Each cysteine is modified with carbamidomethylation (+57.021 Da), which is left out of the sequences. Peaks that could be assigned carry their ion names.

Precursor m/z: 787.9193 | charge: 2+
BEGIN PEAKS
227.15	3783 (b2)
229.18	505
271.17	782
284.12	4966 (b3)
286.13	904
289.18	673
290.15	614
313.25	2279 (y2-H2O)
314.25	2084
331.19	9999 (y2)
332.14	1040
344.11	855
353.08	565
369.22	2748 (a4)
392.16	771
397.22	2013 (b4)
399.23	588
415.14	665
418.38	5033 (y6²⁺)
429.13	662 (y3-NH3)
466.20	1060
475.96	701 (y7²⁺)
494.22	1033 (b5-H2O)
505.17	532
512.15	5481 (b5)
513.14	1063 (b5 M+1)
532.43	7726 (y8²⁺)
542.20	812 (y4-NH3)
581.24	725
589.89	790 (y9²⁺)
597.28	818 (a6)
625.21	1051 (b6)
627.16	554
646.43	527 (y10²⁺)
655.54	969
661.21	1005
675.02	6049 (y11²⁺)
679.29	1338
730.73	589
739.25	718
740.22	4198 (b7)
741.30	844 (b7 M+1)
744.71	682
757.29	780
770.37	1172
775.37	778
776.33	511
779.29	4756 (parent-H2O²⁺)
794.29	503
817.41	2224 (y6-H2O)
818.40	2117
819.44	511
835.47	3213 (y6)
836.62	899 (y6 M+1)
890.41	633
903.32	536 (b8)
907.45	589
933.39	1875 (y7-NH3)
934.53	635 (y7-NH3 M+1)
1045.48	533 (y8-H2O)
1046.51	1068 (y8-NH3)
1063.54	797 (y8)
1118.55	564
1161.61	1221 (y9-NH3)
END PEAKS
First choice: PEGLDIDYLLDRR
ID confidence: strong, 90%
Modifications: none | Chemical formula: C69H111N19O23 | Calculated monoisotopic mass: 1573.8100 Da | Backbone bonds with an ion: 8 of 12 | Organism: Bacillus subtilis | Observed mass: 1573.824 Da | Peptide ends: one end was not made by the enzyme | Order not fixed by the main ion series: P1-E2, L9-D11

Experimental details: Sample species: Bacillus subtilis subsp. subtilis NCIB 3610 = ATCC 6051 = DSM 10. Conditions of this sample: strain: NCIB 3610; material: pellicle biofilm cells; time: 32 h. Proteolysis was carried out with trypsin. Fragmentation by HCD. Fragment tolerance: 0.5 m/z.